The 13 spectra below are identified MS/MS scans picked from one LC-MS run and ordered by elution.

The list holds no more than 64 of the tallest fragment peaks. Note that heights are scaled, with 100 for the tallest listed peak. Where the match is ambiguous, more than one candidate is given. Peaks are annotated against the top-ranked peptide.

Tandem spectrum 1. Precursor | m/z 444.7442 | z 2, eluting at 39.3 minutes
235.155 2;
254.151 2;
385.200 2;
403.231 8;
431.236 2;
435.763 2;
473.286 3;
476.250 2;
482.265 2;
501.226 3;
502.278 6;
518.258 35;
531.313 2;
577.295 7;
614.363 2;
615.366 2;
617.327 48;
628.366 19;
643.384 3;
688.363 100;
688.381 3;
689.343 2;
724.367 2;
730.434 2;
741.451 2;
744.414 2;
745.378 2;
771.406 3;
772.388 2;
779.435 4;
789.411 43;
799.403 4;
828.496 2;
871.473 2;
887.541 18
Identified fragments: 403.231 -> y3 +LDR, 518.258 -> y4 +D, 617.327 -> y5 +V, 688.363 -> y6 +A, 789.411 -> y7 +T, 771.406 -> y7-H2O, 772.388 -> y7-NH3, 254.151 -> b3-H2O
Putative peptide: VTAVDLDR
P(correct): 99%
Modifications: none

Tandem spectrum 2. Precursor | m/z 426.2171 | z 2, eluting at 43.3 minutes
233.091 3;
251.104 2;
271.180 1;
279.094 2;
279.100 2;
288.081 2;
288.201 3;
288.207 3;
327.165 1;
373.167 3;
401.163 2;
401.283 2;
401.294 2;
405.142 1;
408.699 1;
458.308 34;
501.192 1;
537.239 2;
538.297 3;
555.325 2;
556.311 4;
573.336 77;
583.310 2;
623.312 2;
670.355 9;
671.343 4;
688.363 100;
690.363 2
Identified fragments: 288.201 -> y2 +LR, 401.283 -> y3 +I, 458.308 -> y4 +G, 573.336 -> y5 +D, 688.363 -> y6 +D, 279.100 -> b2 +YD, 271.180 -> y2-NH3, 555.325 -> y5-H2O, 556.311 -> y5-NH3, 670.355 -> y6-H2O, 671.343 -> y6-NH3, 251.104 -> a2, 288.081 -> int DDG, 401.163 -> int DDGI
Putative peptide: YDDGILR
P(correct): 99%
Modifications: none

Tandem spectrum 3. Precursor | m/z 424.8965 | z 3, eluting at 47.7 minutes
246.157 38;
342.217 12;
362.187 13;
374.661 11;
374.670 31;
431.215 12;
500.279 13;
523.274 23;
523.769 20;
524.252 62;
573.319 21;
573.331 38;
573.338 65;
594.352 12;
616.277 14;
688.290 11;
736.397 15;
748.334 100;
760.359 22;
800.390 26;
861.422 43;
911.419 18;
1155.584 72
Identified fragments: 246.157 -> y2 +AR, 524.252 -> y4 +YD, 748.334 -> y6 +SH, 374.670 -> y6^2, 861.422 -> y7 +L, 431.215 -> y7^2, 523.274 -> y9^2 +LA, 1155.584 -> y10-H2O, 594.352 -> b6-H2O
Putative peptide: VQLALSHYDAR
P(correct): 99%
Modifications: none

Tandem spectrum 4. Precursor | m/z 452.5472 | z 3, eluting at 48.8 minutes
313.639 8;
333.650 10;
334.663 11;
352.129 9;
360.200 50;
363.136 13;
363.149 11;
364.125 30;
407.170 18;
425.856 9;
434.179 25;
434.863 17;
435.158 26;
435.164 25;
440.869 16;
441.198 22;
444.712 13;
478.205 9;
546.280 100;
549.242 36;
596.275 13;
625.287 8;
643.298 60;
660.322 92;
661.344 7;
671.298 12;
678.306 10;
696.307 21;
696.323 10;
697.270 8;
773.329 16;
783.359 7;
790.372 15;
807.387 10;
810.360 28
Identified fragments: 360.200 -> y3 +GQR, 546.280 -> y4 +W, 660.322 -> y5 +N, 807.387 -> y6 +F, 549.242 -> b5, 696.307 -> b6 +F, 810.360 -> b7 +N, 643.298 -> y5-NH3, 790.372 -> y6-NH3, 364.125 -> b3-NH3, 434.179 -> b4-H2O, 435.164 -> b4-NH3, 678.306 -> b6-H2O
Putative peptide: QHDAPFNWGQR
P(correct): 90%
Modifications: none

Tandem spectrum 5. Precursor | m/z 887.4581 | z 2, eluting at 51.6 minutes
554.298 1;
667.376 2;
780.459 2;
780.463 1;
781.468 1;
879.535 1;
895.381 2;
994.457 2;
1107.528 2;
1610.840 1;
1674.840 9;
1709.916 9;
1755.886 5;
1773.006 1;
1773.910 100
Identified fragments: 895.381 -> y8, 994.457 -> y9 +V, 1107.528 -> y10 +I, 1674.840 -> y16, 554.298 -> b6, 667.376 -> b7 +L, 780.463 -> b8 +I, 879.535 -> b9 +V, 1610.840 -> y16-CH4SO, 1773.910 -> precursor
Putative peptide: VPQGTALIVNDM[+15.9949]SSTPK
P(correct): 90%
Modifications: oxidation on M12

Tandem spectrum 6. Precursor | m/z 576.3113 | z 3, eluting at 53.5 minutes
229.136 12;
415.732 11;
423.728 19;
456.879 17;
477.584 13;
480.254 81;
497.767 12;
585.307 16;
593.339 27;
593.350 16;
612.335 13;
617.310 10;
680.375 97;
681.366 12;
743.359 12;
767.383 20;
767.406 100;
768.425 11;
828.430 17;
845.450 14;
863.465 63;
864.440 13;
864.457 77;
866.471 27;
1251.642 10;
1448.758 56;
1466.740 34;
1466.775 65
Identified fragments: 480.254 -> y4, 593.339 -> y5 +I, 680.375 -> y6 +S, 767.406 -> y7 +S, 864.457 -> y8 +P, 1251.642 -> y12, 1466.775 -> y14 +SK, 863.465 -> b8, 617.310 -> y12-H2O^2, 681.366 -> y13-H2O^2, 1448.758 -> y14-H2O, 845.450 -> b8-H2O, 423.728 -> b8-NH3^2
Putative peptide: FISKSVNSPSSISFAR
P(correct): 90%
Modifications: none

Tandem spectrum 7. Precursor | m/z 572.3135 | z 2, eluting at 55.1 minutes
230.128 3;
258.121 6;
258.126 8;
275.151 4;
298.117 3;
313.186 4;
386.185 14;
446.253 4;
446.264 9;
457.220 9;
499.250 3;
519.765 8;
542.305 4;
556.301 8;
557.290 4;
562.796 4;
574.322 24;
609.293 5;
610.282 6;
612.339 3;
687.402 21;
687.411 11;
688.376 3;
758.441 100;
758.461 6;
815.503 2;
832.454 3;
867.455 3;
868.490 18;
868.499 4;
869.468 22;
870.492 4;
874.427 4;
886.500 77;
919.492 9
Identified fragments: 446.264 -> y4, 574.322 -> y5 +Q, 687.402 -> y6 +I, 758.441 -> y7 +A, 886.500 -> y8 +Q, 258.126 -> b2 +AW, 386.185 -> b3 +Q, 457.220 -> b4 +A, 556.301 -> y5-H2O, 557.290 -> y5-NH3, 868.490 -> y8-H2O, 869.468 -> y8-NH3, 230.128 -> a2, 313.186 -> int QAI
Putative peptide: AWQAIQEGLK
P(correct): 99%
Modifications: none

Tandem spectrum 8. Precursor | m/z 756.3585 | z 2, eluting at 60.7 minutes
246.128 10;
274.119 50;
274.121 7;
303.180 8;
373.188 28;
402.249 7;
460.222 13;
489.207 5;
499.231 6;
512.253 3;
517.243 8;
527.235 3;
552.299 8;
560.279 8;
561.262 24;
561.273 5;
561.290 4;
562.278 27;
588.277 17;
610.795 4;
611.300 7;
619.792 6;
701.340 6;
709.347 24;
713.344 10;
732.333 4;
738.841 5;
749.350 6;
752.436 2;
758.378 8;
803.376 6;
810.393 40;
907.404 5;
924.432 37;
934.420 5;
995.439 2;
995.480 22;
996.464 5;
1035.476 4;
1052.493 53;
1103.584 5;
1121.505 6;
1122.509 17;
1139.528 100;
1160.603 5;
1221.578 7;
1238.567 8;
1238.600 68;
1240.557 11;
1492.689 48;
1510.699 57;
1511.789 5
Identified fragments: 303.180 -> y2 +QR, 402.249 -> y3 +V, 562.278 -> y4 +C[+57.0215], 709.347 -> y5 +F, 810.393 -> y6 +T, 924.432 -> y7 +N, 995.480 -> y8 +A, 1052.493 -> y9 +G, 1139.528 -> y10 +S, 1238.600 -> y11 +V, 619.792 -> y11^2, 274.119 -> b2 +SW, 373.188 -> b3 +V, 460.222 -> b4 +S, 517.243 -> b5 +G, 588.277 -> b6 +A, 803.376 -> b8 +NT, 907.404 -> y7-NH3, 1035.476 -> y9-NH3, 1121.505 -> y10-H2O, 1122.509 -> y10-NH3, 561.262 -> y10-H2O^2, 1221.578 -> y11-NH3, 610.795 -> y11-H2O^2, 499.231 -> b5-H2O, 246.128 -> a2
Putative peptide: SWVSGANTFC[+57.0215]VQR
P(correct): 99%
Modifications: carbamidomethylation on C10

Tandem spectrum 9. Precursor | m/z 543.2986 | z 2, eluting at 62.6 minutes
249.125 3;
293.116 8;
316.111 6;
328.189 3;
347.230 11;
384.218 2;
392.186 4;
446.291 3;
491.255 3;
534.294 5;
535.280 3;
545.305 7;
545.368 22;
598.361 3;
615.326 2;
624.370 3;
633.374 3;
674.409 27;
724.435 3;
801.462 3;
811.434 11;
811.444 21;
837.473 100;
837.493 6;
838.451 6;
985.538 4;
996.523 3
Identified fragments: 347.230 -> y3 +LSK, 545.368 -> y5 +VV, 674.409 -> y6 +E, 837.473 -> y7 +Y, 249.125 -> b2 +TF, 534.294 -> precursor-H2O^2, 293.116 -> int YE, 328.189 -> int EVV, 392.186 -> int YEV, 491.255 -> int YEVV
Putative peptide: TFYEVVLSK
P(correct): 99%
Modifications: none

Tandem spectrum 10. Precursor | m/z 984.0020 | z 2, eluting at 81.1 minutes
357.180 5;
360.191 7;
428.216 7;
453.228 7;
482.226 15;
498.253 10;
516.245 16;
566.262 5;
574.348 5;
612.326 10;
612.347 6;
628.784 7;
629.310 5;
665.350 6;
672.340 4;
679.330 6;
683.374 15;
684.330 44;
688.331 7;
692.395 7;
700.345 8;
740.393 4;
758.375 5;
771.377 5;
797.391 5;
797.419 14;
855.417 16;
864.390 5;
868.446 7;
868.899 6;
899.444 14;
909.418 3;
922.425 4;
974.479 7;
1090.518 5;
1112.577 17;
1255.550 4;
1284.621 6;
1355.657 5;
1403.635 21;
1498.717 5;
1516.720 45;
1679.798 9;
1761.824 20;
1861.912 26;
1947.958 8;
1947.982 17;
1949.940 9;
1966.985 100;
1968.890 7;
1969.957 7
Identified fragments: 516.245 -> y4, 684.330 -> y6 +PA, 797.419 -> y7 +L, 868.446 -> y8 +A, 1112.577 -> y10 +PF, 1284.621 -> y12 +GD, 1355.657 -> y13 +A, 357.180 -> b3 +QLD, 428.216 -> b4 +A, 612.326 -> b6 +AL, 683.374 -> b7 +A, 740.393 -> b8 +G, 855.417 -> b9 +D, 797.391 -> y16-NH3^2, 482.226 -> b5-NH3, 665.350 -> b7-H2O, 1966.985 -> precursor
Putative peptide: QLDAALAGDPFALPAPEDR
P(correct): 99%
Modifications: none

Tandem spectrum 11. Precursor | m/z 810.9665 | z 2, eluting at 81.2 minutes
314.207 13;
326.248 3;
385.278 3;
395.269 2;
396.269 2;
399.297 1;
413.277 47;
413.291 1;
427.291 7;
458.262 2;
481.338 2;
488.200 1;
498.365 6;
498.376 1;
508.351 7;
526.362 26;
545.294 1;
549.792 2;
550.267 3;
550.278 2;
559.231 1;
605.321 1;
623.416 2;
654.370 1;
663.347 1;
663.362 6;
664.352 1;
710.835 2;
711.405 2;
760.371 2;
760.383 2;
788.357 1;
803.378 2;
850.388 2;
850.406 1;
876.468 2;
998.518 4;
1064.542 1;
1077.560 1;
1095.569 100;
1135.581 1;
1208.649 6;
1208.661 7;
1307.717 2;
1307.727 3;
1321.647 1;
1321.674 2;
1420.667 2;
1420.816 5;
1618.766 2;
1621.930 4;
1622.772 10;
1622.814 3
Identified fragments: 458.262 -> y4, 545.294 -> y5 +S, 998.518 -> y9, 1095.569 -> y10 +P, 1208.649 -> y11 +L, 1307.717 -> y12 +V, 654.370 -> y12^2, 1420.816 -> y13 +L, 314.207 -> b3 +SIL, 413.277 -> b4 +V, 526.362 -> b5 +L, 623.416 -> b6 +P, 1077.560 -> y10-H2O, 395.269 -> b4-H2O, 508.351 -> b5-H2O, 498.365 -> a5
Putative peptide: SILVLPPLNESPDVK
P(correct): 99%
Modifications: none

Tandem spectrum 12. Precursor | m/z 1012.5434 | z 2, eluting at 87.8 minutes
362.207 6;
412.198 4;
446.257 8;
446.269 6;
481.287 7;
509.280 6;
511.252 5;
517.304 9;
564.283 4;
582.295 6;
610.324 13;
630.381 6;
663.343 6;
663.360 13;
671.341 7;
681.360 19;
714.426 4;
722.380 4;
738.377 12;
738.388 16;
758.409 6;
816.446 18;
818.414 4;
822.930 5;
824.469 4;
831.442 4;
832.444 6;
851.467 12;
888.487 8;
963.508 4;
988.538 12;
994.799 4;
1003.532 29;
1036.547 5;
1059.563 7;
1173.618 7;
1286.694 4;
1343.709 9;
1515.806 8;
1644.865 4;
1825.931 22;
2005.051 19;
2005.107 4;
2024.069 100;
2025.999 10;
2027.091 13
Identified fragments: 446.257 -> y4, 517.304 -> y5 +A, 630.381 -> y6 +L, 816.446 -> y8 +GE, 988.538 -> y10 +TA, 1059.563 -> y11 +A, 1173.618 -> y12 +N, 1286.694 -> y13 +I, 1343.709 -> y14 +G, 1515.806 -> y16 +TA, 758.409 -> y16^2, 1825.931 -> y18 +YF, 362.207 -> b3 +VVY, 509.280 -> b4 +F, 610.324 -> b5 +T, 681.360 -> b6 +A, 738.377 -> b7 +G, 851.467 -> b8 +I, 1036.547 -> b10 +NA, 663.360 -> y14-H2O^2, 1644.865 -> y17-H2O, 822.930 -> y17-H2O^2, 663.343 -> b6-H2O, 1003.532 -> precursor-H2O^2, 2024.069 -> precursor, 511.252 -> int VYFT
Putative peptide: VVYFTAGINATAGELADIAK
P(correct): 99%
Modifications: none

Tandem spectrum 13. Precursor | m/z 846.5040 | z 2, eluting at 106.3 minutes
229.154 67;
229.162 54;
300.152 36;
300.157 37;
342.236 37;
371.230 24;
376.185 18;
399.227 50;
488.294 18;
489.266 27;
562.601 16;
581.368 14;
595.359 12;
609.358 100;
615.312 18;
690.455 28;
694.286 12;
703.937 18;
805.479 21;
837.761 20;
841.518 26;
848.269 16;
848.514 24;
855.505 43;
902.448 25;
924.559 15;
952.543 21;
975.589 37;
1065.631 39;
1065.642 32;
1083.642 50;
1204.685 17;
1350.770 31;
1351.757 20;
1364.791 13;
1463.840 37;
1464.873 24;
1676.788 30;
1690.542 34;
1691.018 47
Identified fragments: 229.154 -> y2 +PL, 342.236 -> y3 +L, 1083.642 -> y10, 300.157 -> b3 +ALD, 399.227 -> b4 +V, 609.358 -> b6 +PL, 975.589 -> b10, 1350.770 -> b13 +LDF, 1463.840 -> b14 +L, 855.505 -> y8-H2O, 1065.631 -> y10-H2O, 371.230 -> a4, 581.368 -> a6, 376.185 -> int LDF, 489.266 -> int LDFL
Putative peptide: ALDVPLPLGVLDFLPL
P(correct): 90%
Modifications: none

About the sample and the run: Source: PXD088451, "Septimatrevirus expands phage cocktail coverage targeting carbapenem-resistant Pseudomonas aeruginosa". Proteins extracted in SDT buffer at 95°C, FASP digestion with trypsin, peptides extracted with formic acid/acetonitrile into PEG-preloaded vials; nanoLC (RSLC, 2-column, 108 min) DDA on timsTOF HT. Digested with trypsin. Spectra from timsTOF HT.